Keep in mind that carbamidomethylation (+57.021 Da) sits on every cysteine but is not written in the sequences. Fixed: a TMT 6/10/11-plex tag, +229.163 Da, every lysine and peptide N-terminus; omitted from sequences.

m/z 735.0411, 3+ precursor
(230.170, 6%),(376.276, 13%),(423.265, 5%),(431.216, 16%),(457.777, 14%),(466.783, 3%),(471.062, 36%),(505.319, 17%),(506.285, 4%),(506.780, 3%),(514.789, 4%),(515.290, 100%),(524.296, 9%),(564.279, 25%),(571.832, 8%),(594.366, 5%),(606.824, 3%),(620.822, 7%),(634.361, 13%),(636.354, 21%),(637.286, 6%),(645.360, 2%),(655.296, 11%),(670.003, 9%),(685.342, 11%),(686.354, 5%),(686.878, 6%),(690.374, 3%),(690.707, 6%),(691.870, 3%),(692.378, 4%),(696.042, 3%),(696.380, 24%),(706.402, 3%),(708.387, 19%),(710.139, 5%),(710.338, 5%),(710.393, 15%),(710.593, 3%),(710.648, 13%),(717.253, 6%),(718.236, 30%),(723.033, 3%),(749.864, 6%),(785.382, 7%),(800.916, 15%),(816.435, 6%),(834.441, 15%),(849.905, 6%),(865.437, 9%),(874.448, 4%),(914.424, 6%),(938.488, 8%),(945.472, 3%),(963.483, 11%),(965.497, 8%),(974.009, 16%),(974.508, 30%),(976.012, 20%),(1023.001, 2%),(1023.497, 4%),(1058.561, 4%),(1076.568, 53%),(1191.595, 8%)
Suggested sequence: GSKNS(+79.97)DIEEAEEK (confidence 0.95)
Formula: C81[13C]12H155N19[15N]3O36P
Calculated mass: 2202.1026 Da
Cleavages seen: 9 of 12
Protein match: PRE-binding protein (PF3D7_1011800, Q8IJS7)
Residues: 643-655
Organism: Plasmodium falciparum
Stretches of unproven order: G1-N4
Peak annotations: y1 at 376.276; y2 at 505.319; y3 at 634.361; y5 at 834.441; y6 at 963.483; y7 at 1076.568; y8 at 1191.595; b4++ at 423.265; b6++ at 564.279; b7++ at 620.822; b8++ at 685.342; b9++ at 749.864; b10++ at 785.382; b11++ at 849.905; b12++ at 914.424; y5-H2O at 816.435; y6-H2O at 945.472; y7-H2O at 1058.561; b5-H3PO4++ at 457.777; b6-H3PO4++ at 515.290; b7-H3PO4++ at 571.832; b8-H3PO4++ at 636.354; b11-H3PO4++ at 800.916; b12-H3PO4++ at 865.437; cleaved tag at 230.170

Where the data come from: Sampled organism(s): Plasmodium falciparum 3D7. Experimental condition: strain: 3D7 DiCre PP7-HA:loxP; material: schizonts (saponin-lysed parasite pellet); medium: RPMI 1640 with Albumax II in human erythrocytes; extract: SMOAC phosphopeptide enrichment, basic reversed-phase fractionation; tmt channels: vehicle (DMSO) vs rapamycin-induced PP7 disruption, 5 each; fraction: fraction 4. Cleaved with trypsin. Fragmentation was carried out by CID, with Orbitrap Eclipse as the instrument.